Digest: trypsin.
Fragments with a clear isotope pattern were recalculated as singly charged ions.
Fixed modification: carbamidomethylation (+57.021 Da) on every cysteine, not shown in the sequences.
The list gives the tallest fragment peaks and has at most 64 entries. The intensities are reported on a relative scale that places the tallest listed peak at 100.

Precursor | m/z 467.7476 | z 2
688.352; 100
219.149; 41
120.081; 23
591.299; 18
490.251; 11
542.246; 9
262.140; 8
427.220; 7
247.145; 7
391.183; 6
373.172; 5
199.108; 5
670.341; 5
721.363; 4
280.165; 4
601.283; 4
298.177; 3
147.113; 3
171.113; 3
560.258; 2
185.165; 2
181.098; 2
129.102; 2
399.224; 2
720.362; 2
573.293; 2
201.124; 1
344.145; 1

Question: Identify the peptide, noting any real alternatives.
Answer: FVPTVEDK
Conf.: near certain, 99%

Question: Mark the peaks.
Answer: 120.081: imm(F); 129.102: y1-H2O; 147.113: y1; 171.113: internal-PT-CO; 181.098: internal-PT-H2O; 199.108: internal-PT; 201.124: internal-TV; 219.149: a2; 247.145: b2; 262.140: y2; 280.165: internal-VPT-H2O; 298.177: internal-VPT; 344.145: internal-VED; 373.172: y3-H2O; 391.183: y3; 427.220: internal-PTVE; 490.251: y4; 542.246: internal-PTVED; 573.293: y5-H2O; 591.299: y5; 670.341: y6-H2O; 688.352: y6